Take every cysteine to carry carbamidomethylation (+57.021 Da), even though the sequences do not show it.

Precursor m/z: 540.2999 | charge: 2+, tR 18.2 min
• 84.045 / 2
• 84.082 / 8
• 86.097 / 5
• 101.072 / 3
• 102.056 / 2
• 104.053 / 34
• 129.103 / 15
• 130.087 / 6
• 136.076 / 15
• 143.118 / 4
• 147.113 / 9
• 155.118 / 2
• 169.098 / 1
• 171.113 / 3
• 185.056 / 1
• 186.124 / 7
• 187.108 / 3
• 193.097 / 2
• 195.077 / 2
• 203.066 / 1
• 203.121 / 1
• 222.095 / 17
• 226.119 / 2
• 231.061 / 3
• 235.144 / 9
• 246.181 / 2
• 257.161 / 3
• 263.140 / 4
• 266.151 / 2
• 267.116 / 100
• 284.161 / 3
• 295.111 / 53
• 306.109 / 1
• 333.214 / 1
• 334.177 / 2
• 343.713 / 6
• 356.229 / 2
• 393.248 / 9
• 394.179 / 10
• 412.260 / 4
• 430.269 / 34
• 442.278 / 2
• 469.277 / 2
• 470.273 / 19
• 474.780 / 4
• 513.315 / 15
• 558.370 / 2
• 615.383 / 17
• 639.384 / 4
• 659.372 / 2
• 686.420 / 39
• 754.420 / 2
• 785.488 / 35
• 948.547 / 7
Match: MYVAGKPSVK
Confidence: 0.99
Mods: none
Molecular formula: C49H82N12O13S
Calculated monoisotopic mass: 1078.5845 Da
Precursor error: +0.7 ppm
Matched intensity: 83%
Cleavages seen: 8 of 9
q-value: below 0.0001
Species: Paracoccus denitrificans
Measured neutral mass: 1078.585 Da
Peaks accounted for: immonium K-NH3 (84.082); immonium M (104.053); y1-H2O (129.103); y1-NH3 (130.087); immonium Y (136.076); VA-CO internal (143.118); y1 (147.113); SV-H2O internal (169.098); VA internal (171.113); GK internal (186.124); SV internal (187.108); YV-CO internal (235.144); y2 (246.181); AGK internal (257.161); YV internal (263.140); PSV-H2O internal (266.151); a2 (267.116); PSV internal (284.161); b2 (295.111); y3 (333.214); YVA internal (334.177); y7++ (343.713); VAGK internal (356.229); y8++ (393.248); b3 (394.179); y4-H2O (412.260); y4 (430.269); y9++ (474.780); y6 (615.383); y7 (686.420); y8 (785.488); y9 (948.547)

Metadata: The sample was taken from Paracoccus denitrificans PD1222. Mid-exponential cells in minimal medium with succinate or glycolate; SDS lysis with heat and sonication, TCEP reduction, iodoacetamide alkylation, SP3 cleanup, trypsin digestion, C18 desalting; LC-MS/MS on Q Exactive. The enzyme used for digestion was trypsin. Recorded on Q Exactive.